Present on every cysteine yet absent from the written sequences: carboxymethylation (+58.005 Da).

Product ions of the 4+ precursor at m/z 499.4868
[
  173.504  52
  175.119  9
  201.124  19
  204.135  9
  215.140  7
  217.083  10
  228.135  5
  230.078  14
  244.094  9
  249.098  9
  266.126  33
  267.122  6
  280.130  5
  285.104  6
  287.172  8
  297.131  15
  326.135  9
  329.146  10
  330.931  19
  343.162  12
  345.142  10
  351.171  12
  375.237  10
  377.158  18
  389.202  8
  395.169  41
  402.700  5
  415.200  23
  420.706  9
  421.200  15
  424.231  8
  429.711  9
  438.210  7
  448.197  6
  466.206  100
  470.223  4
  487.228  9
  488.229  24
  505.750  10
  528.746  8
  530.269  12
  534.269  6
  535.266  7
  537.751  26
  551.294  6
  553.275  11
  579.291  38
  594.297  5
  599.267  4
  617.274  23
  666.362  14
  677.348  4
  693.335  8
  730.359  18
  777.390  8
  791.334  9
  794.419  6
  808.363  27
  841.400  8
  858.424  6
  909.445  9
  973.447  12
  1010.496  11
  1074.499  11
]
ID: HQEALNDLTDQLEHM(+15.99)GK
Match confidence: 0.99
Competing matches: none
PTMs: oxidation on M15
Elemental formula: C82H131N25O31S
Calculated mass: 1993.9164 Da
Precursor mass error: +0.9 ppm
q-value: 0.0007
Order not fixed by the main ion series: H1-Q2, G16-K17
Identified fragments: 204.135 = y2+ | 215.140 = int. LT | 217.083 = int. TD | 228.135 = int. LN | 230.078 = int. ND | 244.094 = int. DQ | 249.098 = b2-NH3+ | 266.126 = b2+ | 285.104 = int. HM(+15.99) | 287.172 = y3-CH4SO+ | 329.146 = int. QEA | 343.162 = int. LND | 345.142 = int. TDQ | 351.171 = y3+ | 377.158 = b3-H2O+ | 395.169 = b3+ | 420.706 = y7-H2O++ | 421.200 = y7-NH3++ | 424.231 = y4-CH4SO+ | 429.711 = y7++ | 438.210 = a4+ | 448.197 = b4-H2O+ | 466.206 = b4+ | 470.223 = y4-H2O+ | 487.228 = y8++ | 488.229 = y4+ | 505.750 = y9-CH4SO++ | 528.746 = y9-H2O++ | 537.751 = y9++ | 551.294 = a5+ | 553.275 = y5-CH4SO+ | 579.291 = b5+ | 594.297 = y10++ | 599.267 = y5-H2O+ | 617.274 = y5+ | 666.362 = y6-CH4SO+ | 693.335 = b6+ | 730.359 = y6+ | 791.334 = b7-NH3+ | 794.419 = y7-CH4SO+ | 808.363 = b7+ | 858.424 = y7+ | 909.445 = y8-CH4SO+ | 973.447 = y8+ | 1010.496 = y9-CH4SO+ | 1074.499 = y9+

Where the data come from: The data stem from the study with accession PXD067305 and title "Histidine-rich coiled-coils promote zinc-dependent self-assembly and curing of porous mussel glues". The sample was prepared from Mytilus edulis. The proteins underwent trypsin digestion. Mass spectrometer: Orbitrap Fusion.